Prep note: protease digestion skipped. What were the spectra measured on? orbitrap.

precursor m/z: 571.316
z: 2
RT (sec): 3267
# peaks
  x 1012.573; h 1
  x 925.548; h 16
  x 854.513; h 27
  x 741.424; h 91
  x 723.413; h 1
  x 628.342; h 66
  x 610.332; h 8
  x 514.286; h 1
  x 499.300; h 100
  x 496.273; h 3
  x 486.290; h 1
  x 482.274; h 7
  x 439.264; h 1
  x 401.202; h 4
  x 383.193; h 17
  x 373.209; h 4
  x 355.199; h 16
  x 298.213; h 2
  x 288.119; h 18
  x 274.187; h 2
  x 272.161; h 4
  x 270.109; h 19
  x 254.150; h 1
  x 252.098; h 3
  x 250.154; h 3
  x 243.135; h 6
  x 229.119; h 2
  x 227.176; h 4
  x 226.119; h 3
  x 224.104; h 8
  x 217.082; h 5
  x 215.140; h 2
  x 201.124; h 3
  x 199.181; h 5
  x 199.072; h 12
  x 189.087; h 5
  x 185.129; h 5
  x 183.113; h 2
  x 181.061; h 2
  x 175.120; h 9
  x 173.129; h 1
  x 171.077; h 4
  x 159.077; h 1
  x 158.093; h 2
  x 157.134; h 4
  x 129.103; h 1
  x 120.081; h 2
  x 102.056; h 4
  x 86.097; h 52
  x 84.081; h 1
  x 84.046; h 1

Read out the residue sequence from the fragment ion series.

Precursor m/z 571.316, charge 2+, neutral mass 1140.617 Da.

y ions, from the C-terminus, starting at water plus a proton (19.018):
y1 175.120: +156.102 = R
y2 274.187: +99.067 = V
y4 499.300: +225.113 = a gap that may be P + Q (this step gives no order)
y5 628.342: +129.042 = E
y6 741.424: +113.082 = L/I
y7 854.513: +113.089 = L/I
y8 925.548: +71.035 = A
y9 1012.573: +87.025 = S
What remains between the final y ion and the whole peptide (MH+)? 129.05 = E

b ladder, read from the N-terminal end, beginning with a proton (1.007):
b2 217.082: +216.075 = a gap that may be C + L/I, or D + T, or E + S (this step gives no order)
b3 288.119: +71.037 = A
b4 401.202: +113.083 = L/I
b5 514.286: +113.084 = L/I

These singly charged ions give only part of the sequence: ESALLE[gap 225.113]VR. L = Leu or Ile.

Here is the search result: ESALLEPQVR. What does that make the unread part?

225.113 = PQ (calculated 225.111)
Calculated mass 1140.614 Da; observed 1140.617 Da.

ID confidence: very strong
Ions assigned: 84.046: immonium E-H2O, 86.097: immonium L/I, 102.056: a1, 157.134: int AL-CO, 158.093: y1-NH3, 159.077: int SA, 175.120: y1, 185.129: int AL, 189.087: a2, 199.072: b2-H2O, 199.181: int LL-CO, 215.140: int LE-CO, 217.082: b2, 226.119: int PQ, 227.176: int LL, 243.135: int LE, 254.150: int SAL-H2O, 270.109: b3-H2O, 272.161: int SAL, 274.187: y2, 288.119: b3, 298.213: int ALL, 373.209: a4, 383.193: b4-H2O, 401.202: b4, 482.274: y4-NH3, 486.290: a5, 496.273: b5-H2O, 499.300: y4, 514.286: b5, 610.332: y5-H2O, 628.342: y5, 723.413: y6-H2O, 741.424: y6, 854.513: y7, 925.548: y8, 1012.573: y9